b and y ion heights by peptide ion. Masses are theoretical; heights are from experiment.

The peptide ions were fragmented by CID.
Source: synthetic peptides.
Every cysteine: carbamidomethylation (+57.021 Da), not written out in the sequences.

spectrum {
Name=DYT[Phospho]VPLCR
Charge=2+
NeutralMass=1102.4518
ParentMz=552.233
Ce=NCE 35
ProductMz    int          assignment
545.286      1000         y4
825.369      140          y6
460.112      110          b3
279.098      70           b2
644.355      70           y5
494.720      50           y7++
273.147      30           y4++
559.180      30           b4
335.150      20           y2
448.234      20           y3
175.119      10           y1
322.681      10           y5++
}

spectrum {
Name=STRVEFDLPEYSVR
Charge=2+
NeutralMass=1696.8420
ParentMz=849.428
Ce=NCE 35
ProductMz    int          assignment
835.394      1000         b7
863.462      800          y7
750.378      210          y6
524.283      180          y4
1125.557     150          y9
1174.574     150          b10
948.479      130          b8
573.299      110          b5
1254.600     100          y10
720.367      80           b6
978.489      80           y8
1353.668     70           y11
805.912      60           y13++
345.188      40           b3
653.325      40           y5
669.322      40           b11++
755.388      40           y12++
1523.738     40           b13
1337.637     30           b11
1424.669     30           b12
274.187      20           y2
361.219      20           y3
444.257      20           b4
474.743      20           b8++
489.748      20           y8++
627.804      20           y10++
712.838      20           b12++
1045.531     20           b9
}

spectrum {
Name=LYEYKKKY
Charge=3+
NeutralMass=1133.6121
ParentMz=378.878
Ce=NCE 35
ProductMz    int          assignment
511.271      1000         y7++
429.740      250          y6++
365.218      100          y5++
477.276      80           b7++
277.155      40           b2
182.081      20           y1
}

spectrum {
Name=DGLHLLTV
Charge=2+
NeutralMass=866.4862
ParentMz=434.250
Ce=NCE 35
ProductMz    int          assignment
649.367      1000         b6
750.414      930          b7
219.134      670          y2
375.711      420          b7++
173.056      70           b2
536.283      70           b5
423.199      50           b4
332.218      40           y3
752.466      30           y7
445.302      20           y4
582.361      20           y5
348.226      10           y6++
}

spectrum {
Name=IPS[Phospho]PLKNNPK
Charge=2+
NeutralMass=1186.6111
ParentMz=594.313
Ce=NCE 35
ProductMz    int          assignment
489.244      1000         y8++
537.771      470          y9++
810.483      440          y7
405.745      360          y7++
378.142      160          b3
472.251      140          y4
944.460      100          b8
244.166      90           y2
600.346      80           y5
716.374      70           b6
211.144      50           b2
358.208      40           y3
357.219      30           y6++
521.260      30           b9++
977.482      30           y8
713.430      20           y6
}

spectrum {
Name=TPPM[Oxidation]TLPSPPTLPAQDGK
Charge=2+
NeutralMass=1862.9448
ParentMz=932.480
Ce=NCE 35
ProductMz    int          assignment
1207.632     1000         y12
657.328      290          b6
833.429      240          y16++
1023.547     230          y10
615.310      220          y6
1249.650     130          b12
841.412      80           b8
881.956      60           y17++
1320.716     50           y13
1660.825     50           b16
1665.852     50           y16
728.394      30           y7
1421.763     30           y14
443.196      20           b4
447.220      20           y4
555.793      20           y11++
1110.579     20           y11
1136.566     10           b11
1417.740     10           b14
1545.798     10           b15
1568.799     10           y15
}

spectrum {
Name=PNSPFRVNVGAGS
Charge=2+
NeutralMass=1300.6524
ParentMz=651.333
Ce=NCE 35
ProductMz    int          assignment
570.301      1000         b11++
1011.537     709          b9
598.812      613          b12++
1003.532     484          y10
502.270      387          y10++
603.310      387          y7
912.469      387          b8
1090.564     323          y11
798.426      290          b7
504.241      226          y6
506.272      226          b9++
534.783      226          b10++
456.738      194          b8++
699.357      194          b6
212.103      161          b2
291.130      161          y4
299.135      161          b3
390.198      161          y5
1068.558     161          b10
543.256      97           b5
759.411      97           y8
1139.596     97           b11
545.786      65           y11++
380.209      32           y8++
396.188      32           b4
906.479      32           y9
}

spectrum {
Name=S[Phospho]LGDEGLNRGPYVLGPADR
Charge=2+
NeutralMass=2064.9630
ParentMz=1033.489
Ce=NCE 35
ProductMz    int          assignment
807.423      1000         y15++
949.990      540          y18++
893.448      400          y17++
742.902      350          y14++
987.526      110          y9
864.937      80           y16++
628.341      50           y6
946.433      50           b18++
1044.547     50           y10
1551.720     50           b14
1891.859     50           b18
515.257      40           y5
714.391      40           y13++
1079.452     40           b10
511.719      30           b9++
719.822      30           b13++
727.410      30           y7
540.229      20           b10++
600.828      20           y11++
657.849      20           y12++
752.286      20           b7
776.364      20           b14++
804.875      20           b15++
890.473      20           y8
1022.430     20           b9
1200.648     20           y11
1438.636     20           b13
1776.832     20           b17
458.236      10           y4
582.181      10           b5
853.401      10           b16++
888.919      10           b17++
}

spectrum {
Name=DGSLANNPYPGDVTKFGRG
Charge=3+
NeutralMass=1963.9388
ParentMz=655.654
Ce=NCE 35
ProductMz    int          assignment
761.376      1000         y14++
647.333      690          y12++
796.894      580          y15++
704.354      390          y13++
517.275      370          y10++
598.807      320          y11++
853.436      230          y16++
444.209      100          b5
558.252      80           b6
468.749      60           y9++
896.952      60           y17++
260.088      50           b3
672.295      50           b7
769.348      50           b8
867.410      50           b17++
373.172      40           b4
564.325      40           y5
838.899      40           b16++
932.411      40           b9
1033.542     40           y10
436.230      30           y4
765.365      30           b15++
879.468      30           y8
289.162      20           y3
333.190      20           y6++
382.724      20           y7++
440.238      20           y8++
665.373      20           y6
764.441      20           y7
925.463      20           y18++
232.140      10           y2
936.490      10           y9
945.461      10           b18++
}